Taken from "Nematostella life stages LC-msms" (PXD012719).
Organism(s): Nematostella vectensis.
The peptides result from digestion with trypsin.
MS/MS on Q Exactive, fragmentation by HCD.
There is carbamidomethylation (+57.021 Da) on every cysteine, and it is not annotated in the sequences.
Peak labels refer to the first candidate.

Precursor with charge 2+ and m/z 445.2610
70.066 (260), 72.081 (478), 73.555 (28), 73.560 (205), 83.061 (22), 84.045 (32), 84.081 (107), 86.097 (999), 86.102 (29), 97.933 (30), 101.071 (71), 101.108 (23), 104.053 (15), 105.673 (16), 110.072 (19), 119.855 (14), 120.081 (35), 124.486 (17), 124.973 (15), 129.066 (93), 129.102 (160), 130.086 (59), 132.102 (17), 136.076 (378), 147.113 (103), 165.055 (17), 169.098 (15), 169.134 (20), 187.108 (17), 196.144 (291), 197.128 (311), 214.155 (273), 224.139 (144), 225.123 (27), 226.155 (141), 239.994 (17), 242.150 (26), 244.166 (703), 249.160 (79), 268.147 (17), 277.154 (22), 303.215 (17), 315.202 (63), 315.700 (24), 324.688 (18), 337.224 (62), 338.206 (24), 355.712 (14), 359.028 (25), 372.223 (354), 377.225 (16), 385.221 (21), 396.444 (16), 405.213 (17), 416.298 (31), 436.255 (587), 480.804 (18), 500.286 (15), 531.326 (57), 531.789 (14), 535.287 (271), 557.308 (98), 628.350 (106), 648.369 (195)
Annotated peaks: 70.07 = Imm-P, 84.05 = Imm-Q-17, 84.08 = Imm-K-17, 86.10 = Imm-L/I, 101.07 = a1, 101.11 = Imm-K, 129.07 = internal GA, 129.10 = y1-18, 130.09 = y1-17, 136.08 = Imm-Y, 147.11 = y1, 169.10 = internal AP, 214.16 = a2, 224.14 = b2-18, 225.12 = b2-17, 226.16 = y2-18, 242.15 = b2, 244.17 = y2, 249.16 = internal LY-28, 268.15 = y5(2+), 277.15 = internal LY, 315.20 = y3, 324.69 = y6(2+), 337.22 = b3-18, 338.21 = b3-17, 372.22 = y4, 405.21 = internal LYGA, 436.26 = prec-18(2+), 500.29 = b4-18, 535.29 = y5, 557.31 = b5-18, 628.35 = b6-18, 648.37 = y6
Potential peptides: {"QILYGAPK": "99%"}
Mods: none; Calculated mass: 888.5069 Da; Intensity explained: 75%; Cleavage: one end was not made by the enzyme; Residues whose order the peaks leave open: Q1-I2